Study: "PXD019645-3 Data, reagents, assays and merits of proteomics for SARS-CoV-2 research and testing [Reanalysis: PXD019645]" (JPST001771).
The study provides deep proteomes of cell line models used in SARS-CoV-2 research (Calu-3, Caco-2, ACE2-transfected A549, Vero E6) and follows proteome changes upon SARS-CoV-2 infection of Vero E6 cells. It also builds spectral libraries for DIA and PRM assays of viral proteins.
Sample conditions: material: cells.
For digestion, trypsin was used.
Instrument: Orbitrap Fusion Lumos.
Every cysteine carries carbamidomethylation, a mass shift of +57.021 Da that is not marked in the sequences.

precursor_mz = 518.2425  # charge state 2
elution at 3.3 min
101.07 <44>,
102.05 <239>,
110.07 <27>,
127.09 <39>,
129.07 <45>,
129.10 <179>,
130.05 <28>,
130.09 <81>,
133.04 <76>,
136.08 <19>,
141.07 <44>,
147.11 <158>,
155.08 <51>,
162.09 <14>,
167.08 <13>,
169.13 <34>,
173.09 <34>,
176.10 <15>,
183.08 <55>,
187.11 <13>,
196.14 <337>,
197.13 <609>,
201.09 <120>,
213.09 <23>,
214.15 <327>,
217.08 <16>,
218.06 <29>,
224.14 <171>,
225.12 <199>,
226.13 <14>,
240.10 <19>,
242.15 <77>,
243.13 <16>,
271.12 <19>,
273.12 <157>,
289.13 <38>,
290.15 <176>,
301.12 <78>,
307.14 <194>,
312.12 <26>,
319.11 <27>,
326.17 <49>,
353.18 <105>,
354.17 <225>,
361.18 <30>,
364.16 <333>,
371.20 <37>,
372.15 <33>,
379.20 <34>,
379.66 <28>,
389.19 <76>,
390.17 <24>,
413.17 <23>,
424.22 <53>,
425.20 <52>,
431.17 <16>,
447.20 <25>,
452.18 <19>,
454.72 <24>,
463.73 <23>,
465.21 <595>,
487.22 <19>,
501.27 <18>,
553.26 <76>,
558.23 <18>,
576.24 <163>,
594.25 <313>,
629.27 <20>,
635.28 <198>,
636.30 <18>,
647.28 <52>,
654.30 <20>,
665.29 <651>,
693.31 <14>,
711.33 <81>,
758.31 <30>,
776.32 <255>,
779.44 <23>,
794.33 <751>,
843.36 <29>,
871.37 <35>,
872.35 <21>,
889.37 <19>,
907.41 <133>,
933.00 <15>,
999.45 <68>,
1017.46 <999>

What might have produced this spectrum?
1) QLEAETGCK | high

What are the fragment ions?
y(1): 147.11
y(2): 307.14
y(3): 364.16
y(4): 465.21
y(5): 594.25
y(6): 665.29
y(7): 794.33
y(8): 907.41
b(2): 242.15
b(3): 371.20
b(8): 889.37
y(1)-H2O: 129.10
y(1)-NH3: 130.09
y(2)-H2O: 289.13
y(4)-H2O: 447.20
y(5)-H2O: 576.24
y(6)-H2O: 647.28
y(7)-H2O: 776.32
b(2)-H2O: 224.14
b(2)-NH3: 225.12
b(3)-H2O: 353.18
b(3)-NH3: 354.17
b(4)-H2O: 424.22
b(4)-NH3: 425.20
b(5)-H2O: 553.26
b(6)-H2O: 654.30
b(7)-H2O: 711.33
b(8)-H2O: 871.37
a(1): 101.07
a(2): 214.15
internal-EA-CO: 173.09
internal-EA-H2O: 183.08
internal-EA: 201.09
internal-GC: 218.06
internal-LE: 243.13
internal-TGC: 319.11
E immonium: 102.05
C(cam) immonium: 133.04